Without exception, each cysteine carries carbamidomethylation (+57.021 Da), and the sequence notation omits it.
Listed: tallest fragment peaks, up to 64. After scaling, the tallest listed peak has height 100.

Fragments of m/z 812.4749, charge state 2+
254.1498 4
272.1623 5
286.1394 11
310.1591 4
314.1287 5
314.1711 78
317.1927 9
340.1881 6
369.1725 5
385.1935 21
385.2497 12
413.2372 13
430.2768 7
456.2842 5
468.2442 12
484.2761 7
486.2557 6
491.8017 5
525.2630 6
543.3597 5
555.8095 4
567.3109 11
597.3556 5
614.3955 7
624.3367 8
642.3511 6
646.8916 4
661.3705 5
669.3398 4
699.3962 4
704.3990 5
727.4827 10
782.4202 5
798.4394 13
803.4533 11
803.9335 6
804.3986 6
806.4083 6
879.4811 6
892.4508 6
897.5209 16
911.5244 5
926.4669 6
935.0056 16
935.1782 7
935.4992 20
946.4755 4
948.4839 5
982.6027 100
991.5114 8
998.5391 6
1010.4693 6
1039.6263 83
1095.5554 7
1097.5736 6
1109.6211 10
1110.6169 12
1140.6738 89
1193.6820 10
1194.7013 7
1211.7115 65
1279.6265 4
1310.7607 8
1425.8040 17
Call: VVDVATGPGTLALLAAR 0.99
Mods: none | Precursor mass error: -0.2 ppm | Precursor neutral mass: 1622.935 Da | Residues whose order the peaks leave open: P8-T10, A15-R17
Fragment assignments:
int. VAT-H2O 254.1498
int. VAT 272.1623
int. DVA 286.1394
b(3)+ 314.1711
y(3)+ 317.1927
b(4)+ 413.2372
y(4)+ 430.2768
a(5)+ 456.2842
b(5)+ 484.2761
y(10)++ 491.8017
y(5)+ 543.3597
b(6)-H2O+ 567.3109
y(13)-H2O++ 597.3556
y(6)+ 614.3955
b(7)-H2O+ 624.3367
b(7)+ 642.3511
y(14)-H2O++ 646.8916
y(15)-H2O++ 704.3990
y(7)+ 727.4827
y(10)+ 982.6027
y(11)+ 1039.6263
y(12)+ 1140.6738
y(13)+ 1211.7115
y(15)+ 1425.8040

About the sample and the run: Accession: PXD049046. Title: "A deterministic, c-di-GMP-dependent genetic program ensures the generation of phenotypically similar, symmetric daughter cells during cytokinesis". Sampled organism(s): Myxococcus xanthus. Peptides were produced with trypsin as the protease. Spectra from Orbitrap Exploris 480, fragmentation method HCD.